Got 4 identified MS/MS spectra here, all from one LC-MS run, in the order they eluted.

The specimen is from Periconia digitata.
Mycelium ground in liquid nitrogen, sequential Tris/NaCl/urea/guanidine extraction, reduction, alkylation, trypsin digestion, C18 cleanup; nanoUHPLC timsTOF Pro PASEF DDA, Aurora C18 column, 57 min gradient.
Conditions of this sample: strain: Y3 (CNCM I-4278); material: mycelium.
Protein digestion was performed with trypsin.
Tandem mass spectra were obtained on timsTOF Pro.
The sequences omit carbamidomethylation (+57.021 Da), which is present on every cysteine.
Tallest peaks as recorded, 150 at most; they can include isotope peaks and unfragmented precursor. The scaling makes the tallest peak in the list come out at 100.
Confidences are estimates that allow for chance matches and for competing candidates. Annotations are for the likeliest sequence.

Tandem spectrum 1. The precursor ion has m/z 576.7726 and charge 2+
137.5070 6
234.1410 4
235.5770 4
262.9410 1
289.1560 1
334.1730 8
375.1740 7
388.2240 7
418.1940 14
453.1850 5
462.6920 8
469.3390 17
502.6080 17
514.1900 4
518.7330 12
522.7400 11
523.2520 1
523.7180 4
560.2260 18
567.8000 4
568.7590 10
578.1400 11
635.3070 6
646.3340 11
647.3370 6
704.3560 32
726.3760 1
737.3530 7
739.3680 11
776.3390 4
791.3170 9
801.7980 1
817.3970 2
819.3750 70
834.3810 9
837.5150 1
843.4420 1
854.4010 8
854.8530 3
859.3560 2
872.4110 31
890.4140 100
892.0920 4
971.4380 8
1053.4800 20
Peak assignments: 234.14 is y2 | 334.17 is b3 | 518.73 is y10-NH3++ | 704.36 is y7 | 819.38 is y8 | 872.41 is y9-H2O | 890.41 is y9 | 1053.48 is y10
ID: VYADGTNTPSK, very strong, 99%
Elemental formula: C49H77N13O19; Error: -13.2 ppm

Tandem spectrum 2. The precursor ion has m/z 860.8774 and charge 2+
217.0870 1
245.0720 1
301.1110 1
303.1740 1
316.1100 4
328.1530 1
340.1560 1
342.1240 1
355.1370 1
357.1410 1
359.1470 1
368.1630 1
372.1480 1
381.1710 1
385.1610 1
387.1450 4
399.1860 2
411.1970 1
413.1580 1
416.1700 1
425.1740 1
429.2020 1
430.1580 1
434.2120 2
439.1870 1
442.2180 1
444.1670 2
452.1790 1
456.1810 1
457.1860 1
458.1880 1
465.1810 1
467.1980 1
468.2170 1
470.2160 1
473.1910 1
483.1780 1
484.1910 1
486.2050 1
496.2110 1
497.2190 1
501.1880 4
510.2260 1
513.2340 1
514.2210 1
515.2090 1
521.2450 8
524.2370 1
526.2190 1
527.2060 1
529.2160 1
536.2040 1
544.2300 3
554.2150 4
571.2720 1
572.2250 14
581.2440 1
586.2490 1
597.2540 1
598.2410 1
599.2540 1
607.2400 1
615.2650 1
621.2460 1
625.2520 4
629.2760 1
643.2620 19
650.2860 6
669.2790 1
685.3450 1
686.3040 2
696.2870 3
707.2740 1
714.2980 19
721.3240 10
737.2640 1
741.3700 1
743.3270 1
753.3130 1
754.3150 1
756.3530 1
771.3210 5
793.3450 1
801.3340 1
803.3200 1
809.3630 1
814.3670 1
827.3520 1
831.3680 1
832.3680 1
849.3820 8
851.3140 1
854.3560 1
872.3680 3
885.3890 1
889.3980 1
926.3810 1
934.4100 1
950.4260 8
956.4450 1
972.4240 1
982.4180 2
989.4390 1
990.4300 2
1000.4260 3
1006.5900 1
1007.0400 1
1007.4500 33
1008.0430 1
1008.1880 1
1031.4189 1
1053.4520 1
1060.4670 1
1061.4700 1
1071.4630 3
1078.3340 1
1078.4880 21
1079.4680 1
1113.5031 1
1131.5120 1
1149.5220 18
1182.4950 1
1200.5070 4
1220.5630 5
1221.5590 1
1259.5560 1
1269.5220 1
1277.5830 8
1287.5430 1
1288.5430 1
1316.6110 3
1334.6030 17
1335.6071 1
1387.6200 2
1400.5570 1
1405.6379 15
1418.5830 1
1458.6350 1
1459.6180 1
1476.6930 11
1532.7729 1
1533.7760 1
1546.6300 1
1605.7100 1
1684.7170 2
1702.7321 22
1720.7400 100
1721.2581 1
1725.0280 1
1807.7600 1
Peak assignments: 245.07 is b2 | 303.17 is y2 | 316.11 is b3 | 387.15 is b4 | 434.21 is y3 | 444.17 is b5 | 483.18 is b6-H2O | 501.19 is b6 | 521.25 is y4 | 544.23 is a7 | 554.22 is b7-H2O | 572.23 is b7 | 615.27 is a8 | 625.25 is b8-H2O | 643.26 is b8 | 650.29 is y5 | 686.30 is a9 | 696.29 is b9-H2O | 714.30 is b9 | 721.32 is y6 | 743.33 is a10 | 753.31 is b10-H2O | 754.32 is b10-H2O isotope | 771.32 is b10 | 831.37 is y7-H2O | 849.38 is y7 | 854.36 is b11-H2O | 872.37 is b11 | 950.43 is y8 | 972.42 is a12 | 982.42 is b12-H2O | 989.44 is y9-H2O | 990.43 is y9-NH3 | 1000.43 is b12 | 1007.45 is y9 | 1053.45 is b13-H2O | 1060.47 is y10-H2O | 1061.47 is y10-H2O isotope | 1071.46 is b13 | 1078.49 is y10 | 1131.51 is y11-H2O | 1149.52 is y11 | 1182.50 is b14-H2O | 1200.51 is b14 | 1220.56 is y12 | 1221.56 is y12 isotope | 1259.56 is y13-H2O | 1269.52 is b15-H2O | 1277.58 is y13 | 1287.54 is b15 | 1288.54 is b15 isotope | 1334.60 is y14 | 1335.61 is y14 isotope | 1387.62 is y15-H2O | 1400.56 is b16-H2O | 1405.64 is y15 | 1418.58 is b16 | 1476.69 is y16 | 1546.63 is b17 | 1605.71 is y17 | 1720.74 is parent
ID: DEAAGGAAAGTQAESMQR, very strong, 99%
Elemental formula: C66H109N23O29S; Error: -4.6 ppm

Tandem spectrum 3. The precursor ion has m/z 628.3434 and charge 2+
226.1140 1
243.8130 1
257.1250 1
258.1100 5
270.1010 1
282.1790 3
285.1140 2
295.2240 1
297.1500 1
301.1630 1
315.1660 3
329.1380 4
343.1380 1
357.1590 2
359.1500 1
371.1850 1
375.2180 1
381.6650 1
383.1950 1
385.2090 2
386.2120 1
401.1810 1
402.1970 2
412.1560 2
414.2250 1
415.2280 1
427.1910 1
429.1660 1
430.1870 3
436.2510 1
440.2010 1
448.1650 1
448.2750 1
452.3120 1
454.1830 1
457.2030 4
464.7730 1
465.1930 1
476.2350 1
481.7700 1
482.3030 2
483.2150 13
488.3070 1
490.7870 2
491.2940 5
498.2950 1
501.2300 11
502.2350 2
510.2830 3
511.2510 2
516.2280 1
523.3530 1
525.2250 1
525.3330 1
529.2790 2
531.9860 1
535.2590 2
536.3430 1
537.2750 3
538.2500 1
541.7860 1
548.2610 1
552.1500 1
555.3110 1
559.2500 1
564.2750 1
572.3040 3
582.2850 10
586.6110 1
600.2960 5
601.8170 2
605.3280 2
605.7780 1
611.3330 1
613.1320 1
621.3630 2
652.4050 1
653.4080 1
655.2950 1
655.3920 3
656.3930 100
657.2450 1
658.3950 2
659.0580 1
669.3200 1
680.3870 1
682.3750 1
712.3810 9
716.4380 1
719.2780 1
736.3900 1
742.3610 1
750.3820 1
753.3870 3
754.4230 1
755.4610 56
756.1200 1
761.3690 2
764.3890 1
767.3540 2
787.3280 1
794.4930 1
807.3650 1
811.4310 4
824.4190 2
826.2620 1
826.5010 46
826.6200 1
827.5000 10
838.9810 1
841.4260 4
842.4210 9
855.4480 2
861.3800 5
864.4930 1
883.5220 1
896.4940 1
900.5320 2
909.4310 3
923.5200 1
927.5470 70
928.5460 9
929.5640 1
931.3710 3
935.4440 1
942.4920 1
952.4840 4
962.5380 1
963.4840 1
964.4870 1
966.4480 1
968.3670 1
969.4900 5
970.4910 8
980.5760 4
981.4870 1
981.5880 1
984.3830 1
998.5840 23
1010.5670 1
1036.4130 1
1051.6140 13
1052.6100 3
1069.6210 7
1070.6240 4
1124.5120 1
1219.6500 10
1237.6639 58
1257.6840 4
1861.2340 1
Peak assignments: 258.11 is b3 | 282.18 is internal-PAL | 315.17 is internal-AATA | 375.22 is y3 | 402.20 is a5 | 430.19 is b5 | 483.22 is b6-H2O | 488.31 is y4 | 490.79 is y10-H2O++ | 501.23 is b6 | 502.24 is b6 isotope | 572.30 is a7 | 582.29 is b7-H2O | 600.30 is b7 | 656.39 is y6 | 750.38 is b9-H2O | 755.46 is y7 | 826.50 is y8 | 827.50 is y8 isotope | 927.55 is y9 | 928.55 is y9 isotope | 962.54 is b11-H2O | 980.58 is y10-H2O | 981.59 is y10-H2O isotope | 998.58 is y10 | 1051.61 is y11-H2O | 1052.61 is y11-H2O isotope | 1069.62 is y11 | 1070.62 is y11 isotope
ID: GEAATAVPALVEK, very strong, 99%
Elemental formula: C55H94N14O19; Error: -7.7 ppm
Likely interfering peptide: DGIQETYTSLK, 2+, precursor 627.81. Ions: 448.28 is y4 | 611.33 is y5 | 712.38 is y6 | 841.43 is y7 | 969.49 is y8

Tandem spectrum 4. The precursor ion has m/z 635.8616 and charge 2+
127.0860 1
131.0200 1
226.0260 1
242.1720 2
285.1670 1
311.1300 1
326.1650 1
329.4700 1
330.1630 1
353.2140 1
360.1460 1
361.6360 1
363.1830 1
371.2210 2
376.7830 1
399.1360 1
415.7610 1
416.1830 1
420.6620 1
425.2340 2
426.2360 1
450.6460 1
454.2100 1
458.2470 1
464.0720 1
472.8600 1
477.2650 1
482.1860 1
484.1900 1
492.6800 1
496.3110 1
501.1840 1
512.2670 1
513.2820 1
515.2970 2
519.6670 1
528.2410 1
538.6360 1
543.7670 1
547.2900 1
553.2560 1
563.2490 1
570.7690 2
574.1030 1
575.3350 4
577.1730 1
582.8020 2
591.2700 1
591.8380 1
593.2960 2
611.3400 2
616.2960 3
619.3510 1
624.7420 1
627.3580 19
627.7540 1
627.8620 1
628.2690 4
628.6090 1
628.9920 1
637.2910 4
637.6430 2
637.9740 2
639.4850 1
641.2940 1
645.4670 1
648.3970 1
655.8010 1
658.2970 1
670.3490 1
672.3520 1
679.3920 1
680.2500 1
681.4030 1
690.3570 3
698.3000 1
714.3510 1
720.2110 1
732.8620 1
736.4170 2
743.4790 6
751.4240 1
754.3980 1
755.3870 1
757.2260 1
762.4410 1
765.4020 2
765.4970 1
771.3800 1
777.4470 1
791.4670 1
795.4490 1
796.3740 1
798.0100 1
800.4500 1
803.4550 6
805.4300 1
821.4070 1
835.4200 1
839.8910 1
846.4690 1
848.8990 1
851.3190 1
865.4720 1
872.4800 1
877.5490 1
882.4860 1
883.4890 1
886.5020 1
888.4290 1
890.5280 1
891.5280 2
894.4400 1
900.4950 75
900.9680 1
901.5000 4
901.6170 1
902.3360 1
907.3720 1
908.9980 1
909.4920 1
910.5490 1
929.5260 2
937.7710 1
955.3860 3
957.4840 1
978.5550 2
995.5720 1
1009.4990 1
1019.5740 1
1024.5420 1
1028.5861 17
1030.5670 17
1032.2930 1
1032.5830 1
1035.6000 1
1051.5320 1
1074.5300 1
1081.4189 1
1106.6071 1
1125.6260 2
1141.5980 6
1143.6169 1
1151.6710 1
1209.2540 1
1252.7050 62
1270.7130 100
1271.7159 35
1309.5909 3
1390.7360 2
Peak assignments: 326.17 is internal-PLD | 330.16 is internal-ISE | 353.21 is b3-H2O | 363.18 is y3 | 371.22 is b3 | 425.23 is internal-PLDV | 426.24 is internal-PLDV isotope | 575.34 is y5 | 627.36 is parent-NH3++ | 627.86 is parent-NH3++ isotope | 672.35 is y6-H2O | 690.36 is y6 | 777.45 is b7-H2O | 795.45 is b7 | 803.46 is y7 | 882.49 is y8-H2O | 883.49 is y8-H2O isotope | 890.53 is b8-H2O | 900.50 is y8 | 901.50 is y8 isotope | 978.56 is b9-NH3 | 995.57 is b9 | 1028.59 is y9 | 1106.61 is b10-H2O | 1270.71 is parent | 1271.72 is parent isotope
ID: ELKPLDVISEK, very strong, 99%
Elemental formula: C57H99N13O19; Error: -7.4 ppm